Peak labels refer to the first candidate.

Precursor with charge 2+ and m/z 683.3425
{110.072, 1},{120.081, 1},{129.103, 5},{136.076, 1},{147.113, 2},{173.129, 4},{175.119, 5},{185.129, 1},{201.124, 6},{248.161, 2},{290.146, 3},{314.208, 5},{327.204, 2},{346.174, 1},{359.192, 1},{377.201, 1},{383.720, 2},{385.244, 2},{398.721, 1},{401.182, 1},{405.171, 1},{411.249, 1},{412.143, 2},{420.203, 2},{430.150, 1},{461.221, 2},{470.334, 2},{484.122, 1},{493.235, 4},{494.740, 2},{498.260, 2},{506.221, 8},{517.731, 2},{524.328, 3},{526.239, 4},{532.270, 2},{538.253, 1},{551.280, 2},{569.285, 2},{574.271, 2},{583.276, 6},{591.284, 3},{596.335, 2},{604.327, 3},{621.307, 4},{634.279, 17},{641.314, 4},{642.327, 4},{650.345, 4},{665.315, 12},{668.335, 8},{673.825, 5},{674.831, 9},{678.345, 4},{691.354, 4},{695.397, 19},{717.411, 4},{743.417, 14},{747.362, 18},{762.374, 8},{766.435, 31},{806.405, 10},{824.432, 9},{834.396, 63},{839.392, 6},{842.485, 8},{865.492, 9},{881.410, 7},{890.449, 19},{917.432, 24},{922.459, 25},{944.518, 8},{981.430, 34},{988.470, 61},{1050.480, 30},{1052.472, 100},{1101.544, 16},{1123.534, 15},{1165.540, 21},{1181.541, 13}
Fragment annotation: 175.119 is y1 +R, 290.146 is y2 +D, 405.171 is y3 +D, 506.221 is y4 +T, 634.279 is y5 +Q, 747.362 is y6 +L, 834.396 is y7 +S, 981.430 is y8 +M[Oxidation], 1052.472 is y9 +A, 1165.540 is y10 +I, 583.276 is y10^2, 201.124 is b2 +SL, 314.208 is b3 +I, 385.244 is b4 +A, 917.432 is y8-CH4SO, 988.470 is y9-CH4SO, 517.731 is y9-H2O^2, 551.280 is y10-CH4SO^2, 574.271 is y10-H2O^2, 173.129 is a2, 674.831 is p-NH3^2, 185.129 is int IA
Plausible peptides:
1. SLIAM[Oxidation]SLQTDDR | 99%
Modified residues: oxidation on M5 | Molecular formula: C55H96N16O22S | Mass error: +7.2 ppm | Matched intensity: 52% | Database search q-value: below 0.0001 | Protein's organism: Toxoplasma gondii | Precursor neutral mass: 1364.670 Da | Order not fixed by the main ion series: S1-L2
Looks chimeric with: LGHADLAQDEMVAGGGHIVR (3+, m/z 682.68): 524.328 is y4, 695.397 is y7, 766.435 is y8, 1050.480 is b10

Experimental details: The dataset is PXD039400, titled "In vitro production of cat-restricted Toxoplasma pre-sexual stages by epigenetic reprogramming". Species in the dataset: Homo sapiens and Toxoplasma gondii RH. Sample details: strain: RH AP2XII-1 mAID / AP2XI-2 mAID; material: infected human foreskin fibroblast cells; genotype: AP2XII-1 and AP2XI-2 conditional double knockdown (auxin-inducible degron); treatment: indole-3-acetic acid (AP2 depletion); time: 48 h; medium: DMEM with 10% fetal bovine serum. Protease used: trypsin. Note that the instrument was Q Exactive HF.